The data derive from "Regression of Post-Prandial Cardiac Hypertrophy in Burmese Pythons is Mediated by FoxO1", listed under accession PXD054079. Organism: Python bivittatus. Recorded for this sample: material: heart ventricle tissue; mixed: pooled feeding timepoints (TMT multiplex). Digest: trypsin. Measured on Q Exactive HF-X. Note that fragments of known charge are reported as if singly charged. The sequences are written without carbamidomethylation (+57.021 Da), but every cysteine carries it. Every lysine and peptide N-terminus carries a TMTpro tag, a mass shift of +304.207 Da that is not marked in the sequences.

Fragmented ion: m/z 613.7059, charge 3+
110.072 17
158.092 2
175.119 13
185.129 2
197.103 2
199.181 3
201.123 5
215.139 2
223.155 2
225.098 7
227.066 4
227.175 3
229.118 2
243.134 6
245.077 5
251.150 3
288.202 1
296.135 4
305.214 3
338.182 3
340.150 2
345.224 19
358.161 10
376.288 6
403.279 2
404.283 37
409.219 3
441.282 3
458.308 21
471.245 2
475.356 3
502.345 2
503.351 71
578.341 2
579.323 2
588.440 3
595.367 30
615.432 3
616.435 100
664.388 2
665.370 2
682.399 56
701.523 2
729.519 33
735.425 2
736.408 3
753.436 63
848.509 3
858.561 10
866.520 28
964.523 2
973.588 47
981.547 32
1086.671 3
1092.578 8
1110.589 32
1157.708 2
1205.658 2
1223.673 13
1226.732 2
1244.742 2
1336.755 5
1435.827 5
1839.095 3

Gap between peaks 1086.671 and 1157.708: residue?
Observed difference: 71.037. Matching residue: alanine (A). Residue mass: 71.037.

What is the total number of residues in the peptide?
Length: 14 residues.

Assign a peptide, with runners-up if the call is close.
VVLLEDLASHLGLR
Estimated probability: 99%

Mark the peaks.
110.072 (imm. H), 158.092 (y1-NH3), 175.119 (y1), 185.129 (internal LA), 197.103 (internal SH-CO), 199.181 (internal LL-CO), 201.123 (internal DL-CO), 215.139 (internal LE-CO), 223.155 (internal HL-CO), 225.098 (internal SH), 227.066 (internal ED-H2O), 227.175 (internal LL), 229.118 (internal DL), 243.134 (internal LE), 245.077 (internal ED), 251.150 (internal HL), 288.202 (y2), 296.135 (internal ASH), 305.214 (whole tag), 338.182 (internal SHL), 340.150 (internal LED-H2O), 345.224 (y3), 358.161 (internal LED), 376.288 (a1), 404.283 (b1), 409.219 (internal LASH), 441.282 (y4-NH3), 458.308 (y4), 471.245 (internal LLED), 475.356 (a2), 503.351 (b2), 578.341 (y5-NH3), 588.440 (a3), 595.367 (y5), 616.435 (b3), 664.388 (y6-H2O), 665.370 (y6-NH3), 682.399 (y6), 701.523 (a4), 729.519 (b4), 735.425 (y7-H2O), 736.408 (y7-NH3), 753.436 (y7), 848.509 (y8-H2O), 858.561 (b5), 866.520 (y8), 964.523 (y9-NH3), 973.588 (b6), 981.547 (y9), 1086.671 (b7), 1092.578 (y10-H2O), 1110.589 (y10), 1157.708 (b8), 1205.658 (y11-H2O), 1223.673 (y11), 1226.732 (b9-H2O), 1244.742 (b9), 1336.755 (y12), 1435.827 (y13), 1839.095 (precursor)